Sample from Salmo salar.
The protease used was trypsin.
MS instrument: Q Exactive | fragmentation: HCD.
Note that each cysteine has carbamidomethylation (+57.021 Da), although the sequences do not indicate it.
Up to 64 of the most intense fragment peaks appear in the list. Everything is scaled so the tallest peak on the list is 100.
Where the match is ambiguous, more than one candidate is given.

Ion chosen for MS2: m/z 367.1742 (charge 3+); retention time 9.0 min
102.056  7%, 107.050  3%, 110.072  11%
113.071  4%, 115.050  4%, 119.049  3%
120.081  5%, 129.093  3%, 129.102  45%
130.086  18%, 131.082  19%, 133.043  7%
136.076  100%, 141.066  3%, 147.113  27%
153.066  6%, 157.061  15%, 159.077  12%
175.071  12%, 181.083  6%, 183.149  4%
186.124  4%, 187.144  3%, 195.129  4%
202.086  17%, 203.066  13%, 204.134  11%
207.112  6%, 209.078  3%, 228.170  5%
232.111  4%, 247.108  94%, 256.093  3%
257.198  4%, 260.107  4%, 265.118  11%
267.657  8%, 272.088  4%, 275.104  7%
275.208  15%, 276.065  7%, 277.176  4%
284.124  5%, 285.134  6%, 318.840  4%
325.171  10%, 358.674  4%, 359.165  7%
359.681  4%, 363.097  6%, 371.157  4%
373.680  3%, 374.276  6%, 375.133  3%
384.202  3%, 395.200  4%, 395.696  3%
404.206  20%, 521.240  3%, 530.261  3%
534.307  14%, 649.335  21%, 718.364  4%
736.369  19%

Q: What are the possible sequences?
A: {"EYASDCVKK": 0.99}

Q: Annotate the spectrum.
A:
147.113,y1 +K
275.208,y2 +K
374.276,y3 +V
534.307,y4 +C
267.657,y4++
649.335,y5 +D
325.171,y5++
736.369,y6 +S
404.206,y7++ +A
129.102,y1-H2O
130.086,y1-NH3
257.198,y2-H2O
359.681,y6-H2O++
395.200,y7-H2O++
395.696,y7-NH3++
275.104,b2-H2O
102.056,a1
265.118,a2
131.082,int AS-CO
141.066,int AS-H2O
159.077,int AS
175.071,int SD-CO
203.066,int SD
228.170,int VK
232.111,int CV-CO
260.107,int CV
276.065,int DC
363.097,int SDC
375.133,int DCV
133.043,imm C(cam)
136.076,imm Y

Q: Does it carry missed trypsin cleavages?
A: 1, C-terminal to K8.

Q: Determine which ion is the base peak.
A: The ion at m/z 136.076 is imm Y, corresponding to the immonium ion of tyrosine.

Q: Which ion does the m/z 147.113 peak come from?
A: m/z 147.113 = y1; the last residue (K), charge 1+.

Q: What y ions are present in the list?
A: y1, y2, y3, y4, y5, y6 and y7.